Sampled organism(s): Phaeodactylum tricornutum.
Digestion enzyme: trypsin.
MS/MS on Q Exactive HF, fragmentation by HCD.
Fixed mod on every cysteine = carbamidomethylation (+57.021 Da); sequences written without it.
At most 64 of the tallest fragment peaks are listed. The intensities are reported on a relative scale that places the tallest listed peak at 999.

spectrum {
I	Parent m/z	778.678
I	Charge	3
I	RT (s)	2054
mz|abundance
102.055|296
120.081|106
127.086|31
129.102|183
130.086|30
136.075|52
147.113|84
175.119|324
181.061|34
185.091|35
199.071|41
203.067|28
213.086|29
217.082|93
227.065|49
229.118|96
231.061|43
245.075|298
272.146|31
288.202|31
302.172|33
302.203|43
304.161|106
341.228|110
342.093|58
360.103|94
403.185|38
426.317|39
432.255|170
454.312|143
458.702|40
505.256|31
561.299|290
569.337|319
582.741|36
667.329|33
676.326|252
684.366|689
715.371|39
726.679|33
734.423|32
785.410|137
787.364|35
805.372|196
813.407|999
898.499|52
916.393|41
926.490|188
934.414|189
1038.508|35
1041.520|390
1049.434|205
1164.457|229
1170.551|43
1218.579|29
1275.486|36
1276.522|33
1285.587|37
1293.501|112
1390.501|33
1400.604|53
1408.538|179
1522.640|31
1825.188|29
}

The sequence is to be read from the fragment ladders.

The neutral mass calculated from the precursor m/z 778.678 and charge 3+ is 2333.012 Da.

y ions read from the C-terminal end; the starting point is water plus a proton (19.018):
y1 175.119: +156.101 = R
y2 304.161: +129.042 = E
y3 432.255: +128.094 = K
y4 561.299: +129.044 = E
y5 676.326: +115.027 = D
y6 805.372: +129.046 = E
y7 934.414: +129.042 = E
y8 1049.434: +115.020 = D
y9 1164.457: +115.023 = D
y10 1293.501: +129.044 = E
y11 1408.538: +115.037 = D
The gap from the last y ion to the whole peptide (MH+) is 925.48, which corresponds to a gap that this step does not resolve

b ions: N-terminus first, starting mass one proton (1.007):
b? 341.228: +340.221 = a gap that this step does not resolve
b? 454.312: +113.084 = L/I
b? 569.337: +115.025 = D
b? 684.366: +115.029 = D
b? 813.407: +129.041 = E
b? 926.490: +113.083 = L/I
b? 1041.520: +115.030 = D
b? 1170.551: +129.031 = E
b? 1285.587: +115.036 = D
b? 1400.604: +115.017 = D

From these steps alone: <340.221>LDDELDEDDEEDEKER. Each L may be isoleucine.

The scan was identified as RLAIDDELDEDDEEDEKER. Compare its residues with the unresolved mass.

RLA weighs 340.222, for the gap of 340.221.
Total: 2333.014 Da calculated, 2333.012 Da from the precursor.

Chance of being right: 0.99
Identified fragments: immonium E 102.055 | b2-NH3++ 127.086 | y1+ 175.119 | internal DD-CO 203.067 | internal DE-CO 217.082 | internal DE-H2O 227.065 | internal ID 229.118 | internal DD 231.061 | internal DE 245.075 | y4-H2O++ 272.146 | y2+ 304.161 | b3+ 341.228 | internal DDE-H2O 342.093 | internal DDE 360.103 | y6++ 403.185 | a4+ 426.317 | y3+ 432.255 | b4+ 454.312 | y7-H2O++ 458.702 | y4+ 561.299 | b5+ 569.337 | y9++ 582.741 | b6-NH3+ 667.329 | y5+ 676.326 | b6+ 684.366 | a7+ 785.410 | y6-H2O+ 787.364 | y6+ 805.372 | b7+ 813.407 | a8+ 898.499 | y7-H2O+ 916.393 | b8+ 926.490 | y7+ 934.414 | b9+ 1041.520 | y8+ 1049.434 | y9+ 1164.457 | b10+ 1170.551 | y10-H2O+ 1275.486 | b11+ 1285.587 | y10+ 1293.501 | y11-H2O+ 1390.501 | b12+ 1400.604 | y11+ 1408.538